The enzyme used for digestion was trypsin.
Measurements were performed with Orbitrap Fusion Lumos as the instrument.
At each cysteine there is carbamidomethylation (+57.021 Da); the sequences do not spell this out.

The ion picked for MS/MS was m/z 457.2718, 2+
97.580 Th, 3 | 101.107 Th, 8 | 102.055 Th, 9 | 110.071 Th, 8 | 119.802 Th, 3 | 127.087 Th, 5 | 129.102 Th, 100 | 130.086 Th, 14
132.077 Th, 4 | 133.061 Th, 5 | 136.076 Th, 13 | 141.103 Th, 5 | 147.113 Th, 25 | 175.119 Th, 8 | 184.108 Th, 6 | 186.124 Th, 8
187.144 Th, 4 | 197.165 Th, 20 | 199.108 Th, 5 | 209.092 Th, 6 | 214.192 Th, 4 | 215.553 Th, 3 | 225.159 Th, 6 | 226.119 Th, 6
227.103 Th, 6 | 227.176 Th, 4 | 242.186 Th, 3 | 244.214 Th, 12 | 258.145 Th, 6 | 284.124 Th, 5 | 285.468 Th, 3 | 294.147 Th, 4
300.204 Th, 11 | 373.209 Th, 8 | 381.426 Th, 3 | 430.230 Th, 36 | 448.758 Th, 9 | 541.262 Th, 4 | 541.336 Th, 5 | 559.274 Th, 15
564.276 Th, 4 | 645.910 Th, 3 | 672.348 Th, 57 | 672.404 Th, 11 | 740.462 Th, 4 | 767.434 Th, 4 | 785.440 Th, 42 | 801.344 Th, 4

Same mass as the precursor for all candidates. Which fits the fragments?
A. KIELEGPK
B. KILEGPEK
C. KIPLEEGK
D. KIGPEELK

Answer: B (KILEGPEK). Matched b and y ions per candidate: 6 for A, 8 for B, 5 for C and 5 for D.

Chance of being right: 99%
Peak annotations:
m/z 147.113: y1
m/z 373.209: y3
m/z 430.230: y4
m/z 559.274: y5
m/z 785.440: y7
m/z 242.186: b2
m/z 541.336: b5
m/z 767.434: b7
m/z 129.102: y1-H2O
m/z 130.086: y1-NH3
m/z 258.145: y2-H2O
m/z 541.262: y5-H2O
m/z 225.159: b2-NH3
m/z 101.107: a1
m/z 214.192: a2
m/z 448.758: parent-NH3²⁺
m/z 199.108: internal PE-CO
m/z 209.092: internal PE-H2O
m/z 227.103: internal PE
m/z 227.176: internal IL
m/z 284.124: internal EGP
m/z 102.055: imm(E)